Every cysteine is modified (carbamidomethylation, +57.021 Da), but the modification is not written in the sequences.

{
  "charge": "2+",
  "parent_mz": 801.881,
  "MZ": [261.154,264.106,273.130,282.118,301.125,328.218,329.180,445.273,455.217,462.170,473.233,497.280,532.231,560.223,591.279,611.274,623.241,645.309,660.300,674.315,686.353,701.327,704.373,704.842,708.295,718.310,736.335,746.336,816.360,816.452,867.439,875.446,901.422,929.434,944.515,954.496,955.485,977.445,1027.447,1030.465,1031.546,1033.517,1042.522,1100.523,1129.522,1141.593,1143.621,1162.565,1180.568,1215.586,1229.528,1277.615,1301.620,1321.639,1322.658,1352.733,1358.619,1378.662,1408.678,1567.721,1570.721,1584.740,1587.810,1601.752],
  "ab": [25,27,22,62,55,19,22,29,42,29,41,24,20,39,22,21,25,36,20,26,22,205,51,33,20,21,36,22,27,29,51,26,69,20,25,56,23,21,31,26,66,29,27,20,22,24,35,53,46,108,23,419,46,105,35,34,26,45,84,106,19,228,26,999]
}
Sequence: GHSPEDIYQMALNK
How sure: 90%
Elemental formula: C69H107N19O23S
Calculated mass: 1601.7508 Da
Matched intensity: 15%
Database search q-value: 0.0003
Protein match: L-amino-acid oxidase (Il4i1, O09046)
Residues: 175-188
Protein's organism: Mus musculus
Measured neutral mass: 1601.747 Da
Order taken from the database: G1-H2, P4-D6, N13-K14
Assigned peaks: 261.154 = y2+, 264.106 = b3-H2O+, 282.118 = b3+, 445.273 = y4+, 623.241 = b6+, 704.373 = y6+, 704.842 = y12++, 718.310 = b7-H2O+, 736.335 = b7+, 867.439 = y7+, 1027.447 = b9+, 1229.528 = b11+, 1321.639 = y11+, 1408.678 = y12+

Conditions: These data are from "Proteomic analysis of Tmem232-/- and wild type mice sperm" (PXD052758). Sample species: Mus musculus. Sample details: material: sperm from caudal epididymis; time: 8 weeks old; multiplexed genotypes: Tmem232 knockout and wild type. Digestion protease: trypsin. The mass spectrometer was timsTOF Pro. These are deconvoluted peaks, so an ion of higher charge, the precursor included, can appear at its 1+ m/z.